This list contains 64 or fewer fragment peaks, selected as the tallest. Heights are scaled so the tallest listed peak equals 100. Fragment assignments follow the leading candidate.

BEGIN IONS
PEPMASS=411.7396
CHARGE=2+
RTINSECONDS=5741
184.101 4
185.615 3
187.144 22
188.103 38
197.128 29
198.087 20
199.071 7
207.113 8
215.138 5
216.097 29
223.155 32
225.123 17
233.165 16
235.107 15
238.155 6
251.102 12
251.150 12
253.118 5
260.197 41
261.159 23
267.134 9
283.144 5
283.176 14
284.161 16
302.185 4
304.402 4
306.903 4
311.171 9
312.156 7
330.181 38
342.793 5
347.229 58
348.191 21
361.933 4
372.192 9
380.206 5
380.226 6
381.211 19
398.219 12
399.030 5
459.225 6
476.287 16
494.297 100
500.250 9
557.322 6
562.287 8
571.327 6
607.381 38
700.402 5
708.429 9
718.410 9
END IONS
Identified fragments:
y2	260.197
y3	347.229
y4	494.297
y5	607.381
y6	708.429
b2	216.097
y4-H2O	476.287
b2-H2O	198.087
b2-NH3	199.071
b3-H2O	311.171
b3-NH3	312.156
b4-NH3	459.225
a2	188.103
TI-CO internal	187.144
TI-H2O internal	197.128
FS-CO internal	207.113
TI internal	215.138
IF-CO internal	233.165
FS internal	235.107
IF internal	261.159
IFS-H2O internal	330.181
IFS internal	348.191
Suggested sequence: NTIFSIK
Est. probability: 99%
Elemental formula: C38H63N9O11; Error: -0.1 ppm; Matched intensity: 69%; Backbone bonds with an ion: 5 of 6; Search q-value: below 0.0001; Measured neutral mass: 821.465 Da; Residues the ladder does not order: I6-K7

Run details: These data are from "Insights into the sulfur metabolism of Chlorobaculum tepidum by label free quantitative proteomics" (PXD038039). The sample is from Chlorobaculum tepidum TLS. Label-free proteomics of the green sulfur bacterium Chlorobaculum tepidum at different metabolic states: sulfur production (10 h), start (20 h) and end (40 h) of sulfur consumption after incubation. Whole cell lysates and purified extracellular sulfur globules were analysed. Conditions of this sample: material: whole cell lysate; time: 20 hours post incubation. Proteolysis was carried out with trypsin. The technique used to fragment the peptides was HCD.